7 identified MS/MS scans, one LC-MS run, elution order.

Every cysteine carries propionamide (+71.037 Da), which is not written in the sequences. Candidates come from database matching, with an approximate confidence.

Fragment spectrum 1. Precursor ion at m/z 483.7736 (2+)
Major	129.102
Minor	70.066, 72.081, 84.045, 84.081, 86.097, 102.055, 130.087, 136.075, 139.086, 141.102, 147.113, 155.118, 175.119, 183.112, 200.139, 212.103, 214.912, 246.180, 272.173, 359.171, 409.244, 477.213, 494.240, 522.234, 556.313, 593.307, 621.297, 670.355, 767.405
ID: AKPNFYVK, 0.99
Monoisotopic mass: 965.5335 Da
Cleavages seen: 6 of 7
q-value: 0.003
Identified fragments: immonium P 70.066, immonium V 72.081, immonium K-NH3 84.081, y1-H2O 129.102, y1-NH3 130.087, immonium Y 136.075, y1 147.113, b2-NH3 183.112, b2 200.139, y2 246.180, internal PNF 359.171, y3 409.244, internal PNFY 522.234, y4 556.313, y5 670.355, y6 767.405

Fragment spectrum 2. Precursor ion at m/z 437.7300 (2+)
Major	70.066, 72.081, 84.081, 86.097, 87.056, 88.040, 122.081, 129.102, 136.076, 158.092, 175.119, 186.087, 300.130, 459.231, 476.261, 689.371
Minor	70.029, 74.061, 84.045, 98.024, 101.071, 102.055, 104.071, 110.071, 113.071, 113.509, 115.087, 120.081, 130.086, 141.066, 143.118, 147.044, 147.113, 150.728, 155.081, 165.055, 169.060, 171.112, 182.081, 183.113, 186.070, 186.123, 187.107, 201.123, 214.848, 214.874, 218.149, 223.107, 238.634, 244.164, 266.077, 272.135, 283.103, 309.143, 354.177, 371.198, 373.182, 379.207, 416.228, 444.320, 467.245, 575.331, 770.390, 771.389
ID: NANVPGFR, 0.95
Monoisotopic mass: 873.4457 Da
Cleavages seen: 5 of 7
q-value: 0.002
Identified fragments: immonium P 70.066, immonium V 72.081, a1 87.056, immonium F 120.081, internal PG 155.081, a2 158.092, b2-NH3 169.060, y1 175.119, b2 186.087, y4^2 238.634, a3 272.135, b3-NH3 283.103, b3 300.130, y3 379.207, y4-NH3 459.231, y4 476.261, y5 575.331, y6 689.371

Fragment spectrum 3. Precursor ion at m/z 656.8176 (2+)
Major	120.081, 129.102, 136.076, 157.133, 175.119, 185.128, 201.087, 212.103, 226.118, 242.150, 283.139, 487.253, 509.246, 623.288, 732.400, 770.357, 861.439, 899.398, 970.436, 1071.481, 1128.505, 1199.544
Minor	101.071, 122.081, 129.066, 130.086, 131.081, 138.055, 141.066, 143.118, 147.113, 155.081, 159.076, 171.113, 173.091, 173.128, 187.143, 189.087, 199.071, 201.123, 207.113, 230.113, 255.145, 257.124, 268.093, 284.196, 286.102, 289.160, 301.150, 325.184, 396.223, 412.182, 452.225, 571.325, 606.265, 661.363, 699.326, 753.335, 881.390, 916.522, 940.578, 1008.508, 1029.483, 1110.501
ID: IAGTAEFNGYNR, 0.99
Monoisotopic mass: 1311.6208 Da
Cleavages seen: 11 of 11
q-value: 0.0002
Identified fragments: internal AG-CO 101.071, immonium F 120.081, internal AG 129.066, internal GT-CO 131.081, immonium Y 136.076, internal GT-H2O 141.066, internal TA-H2O 155.081, a2 157.133, internal GT 159.076, internal TA 173.091, y1 175.119, b2 185.128, internal AE 201.087, internal AGT-H2O 212.103, internal AGT 230.113, b3 242.150, y2 289.160, internal AGTA 301.150, b4-H2O 325.184, b5-H2O 396.223, y3 452.225, y4 509.246, y5-NH3 606.265, y5 623.288, y6-NH3 753.335, y6 770.357, y7-H2O 881.390, y7 899.398, y8 970.436, y9 1071.481, y10-H2O 1110.501, y10 1128.505, y11 1199.544

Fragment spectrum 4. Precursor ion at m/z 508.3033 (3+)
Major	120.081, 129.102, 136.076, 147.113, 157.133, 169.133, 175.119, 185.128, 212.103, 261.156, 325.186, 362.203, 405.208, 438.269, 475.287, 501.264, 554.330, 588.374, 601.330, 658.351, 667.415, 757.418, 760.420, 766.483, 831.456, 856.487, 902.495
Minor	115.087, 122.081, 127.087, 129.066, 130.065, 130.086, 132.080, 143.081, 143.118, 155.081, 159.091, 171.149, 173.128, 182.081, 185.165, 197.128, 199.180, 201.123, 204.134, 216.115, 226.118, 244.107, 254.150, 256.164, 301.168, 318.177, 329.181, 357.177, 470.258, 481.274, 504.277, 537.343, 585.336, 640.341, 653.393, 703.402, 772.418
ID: TKPNILVVGPVSGNK, 0.99
Monoisotopic mass: 1521.8879 Da
Cleavages seen: 10 of 14
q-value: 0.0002
Identified fragments: y1-H2O 129.102, y1-NH3 130.086, y1 147.113, internal VGP 254.150, internal VVG 256.164, y2 261.156, y6^2 301.168, y3 318.177, internal PNI 325.186, y4 405.208, internal PNIL 438.269, y5 504.277, internal PNILV 537.343, b5 554.330, y6 601.330, y7-H2O 640.341, y7 658.351, b6 667.415, y8 757.418, b7 766.483, y9 856.487

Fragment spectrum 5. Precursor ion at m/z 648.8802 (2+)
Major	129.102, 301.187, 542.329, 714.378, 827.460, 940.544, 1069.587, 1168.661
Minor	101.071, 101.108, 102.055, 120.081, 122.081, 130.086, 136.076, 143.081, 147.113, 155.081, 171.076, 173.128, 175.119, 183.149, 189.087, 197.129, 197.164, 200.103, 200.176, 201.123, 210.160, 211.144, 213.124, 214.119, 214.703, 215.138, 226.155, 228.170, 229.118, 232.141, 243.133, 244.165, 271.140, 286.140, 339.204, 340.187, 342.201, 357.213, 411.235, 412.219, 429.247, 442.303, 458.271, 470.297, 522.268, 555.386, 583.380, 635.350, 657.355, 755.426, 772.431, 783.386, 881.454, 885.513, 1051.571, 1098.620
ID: KVEILGDIQGPK, 0.99
Monoisotopic mass: 1295.7449 Da
Cleavages seen: 11 of 11
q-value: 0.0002
Identified fragments: immonium Q 101.071, a1 101.108, immonium E 102.055, y1-H2O 129.102, y1-NH3 130.086, y1 147.113, internal GP 155.081, a2 200.176, internal VE-CO 201.123, b2-H2O 210.160, b2-NH3 211.144, internal EI-CO 215.138, y2-H2O 226.155, b2 228.170, internal VE 229.118, internal EI 243.133, y2 244.165, internal LGD 286.140, y3 301.187, b3-H2O 339.204, b3-NH3 340.187, internal VEI 342.201, b3 357.213, y4-H2O 411.235, y4-NH3 412.219, y4 429.247, a4 442.303, b4 470.297, y5 542.329, a5 555.386, b5 583.380, y6 657.355, y7 714.378, b7 755.426, y8 827.460, y9 940.544, y10-H2O 1051.571, y10 1069.587, y11 1168.661

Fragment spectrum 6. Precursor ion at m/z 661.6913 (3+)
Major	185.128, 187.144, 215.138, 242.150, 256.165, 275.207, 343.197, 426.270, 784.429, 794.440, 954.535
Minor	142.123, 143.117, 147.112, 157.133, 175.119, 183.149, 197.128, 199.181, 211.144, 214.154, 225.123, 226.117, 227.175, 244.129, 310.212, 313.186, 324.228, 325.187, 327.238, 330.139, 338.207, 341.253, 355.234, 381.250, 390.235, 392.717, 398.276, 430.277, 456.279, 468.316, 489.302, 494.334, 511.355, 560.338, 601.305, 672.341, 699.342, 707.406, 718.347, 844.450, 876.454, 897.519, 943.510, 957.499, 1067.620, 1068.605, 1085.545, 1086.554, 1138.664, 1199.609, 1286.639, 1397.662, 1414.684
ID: TIQLLQSNQYSFAVDKK, 0.99
Monoisotopic mass: 1982.0473 Da
Cleavages seen: 15 of 16
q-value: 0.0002
Identified fragments: y1 147.112, a2 187.144, b2-H2O 197.128, internal LL-CO 199.181, internal IQ-CO 214.154, b2 215.138, internal LL 227.175, internal IQ 242.150, internal DK 244.129, y2 275.207, b3-H2O 325.187, internal QSN 330.139, b3 343.197, internal IQL 355.234, y3 390.235, b4 456.279, internal IQLL 468.316, y4 489.302, y5 560.338, y12-NH3^2 699.342, y6 707.406, y7 794.440, y15-NH3^2 876.454, y8 957.499, y9 1085.545, y9 13C 1086.554, y10 1199.609, y11 1286.639, y12-NH3 1397.662, y12 1414.684

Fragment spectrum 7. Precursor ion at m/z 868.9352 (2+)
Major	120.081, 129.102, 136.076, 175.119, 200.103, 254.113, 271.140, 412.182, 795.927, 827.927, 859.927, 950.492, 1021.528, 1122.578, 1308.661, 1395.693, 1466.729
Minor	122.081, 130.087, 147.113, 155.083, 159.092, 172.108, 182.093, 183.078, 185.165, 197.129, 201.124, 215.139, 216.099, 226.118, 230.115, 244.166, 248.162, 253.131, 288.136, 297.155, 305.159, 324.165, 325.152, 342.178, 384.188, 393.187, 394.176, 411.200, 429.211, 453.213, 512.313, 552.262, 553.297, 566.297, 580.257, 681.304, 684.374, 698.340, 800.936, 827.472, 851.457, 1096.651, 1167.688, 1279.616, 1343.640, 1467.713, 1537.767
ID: QAAASWTAPTSVLYDR, 0.99
Monoisotopic mass: 1735.8529 Da
Cleavages seen: 10 of 15
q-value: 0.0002
Identified fragments: immonium Y 136.076, immonium W 159.092, a2 172.108, y1 175.119, b2-H2O 182.093, b2-NH3 183.078, b2 200.103, internal AAS 230.115, b3-H2O 253.131, b3-NH3 254.113, b3 271.140, internal WT 288.136, b4-H2O 324.165, b4-NH3 325.152, b4 342.178, b5-H2O 411.200, b5-NH3 412.182, b5 429.211, y3 453.213, y4 566.297, y12^2 698.340, parent-H2O^2 859.927, y8 950.492, y9 1021.528, y10 1122.578, y11 1308.661, y12 1395.693, y13 1466.729, y14 1537.767

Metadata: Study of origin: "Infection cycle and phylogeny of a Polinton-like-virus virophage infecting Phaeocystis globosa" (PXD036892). Recorded for this sample: method: Q Exactive HF. The peptides come from proteins digested with trypsin. The method of fragmentation was HCD.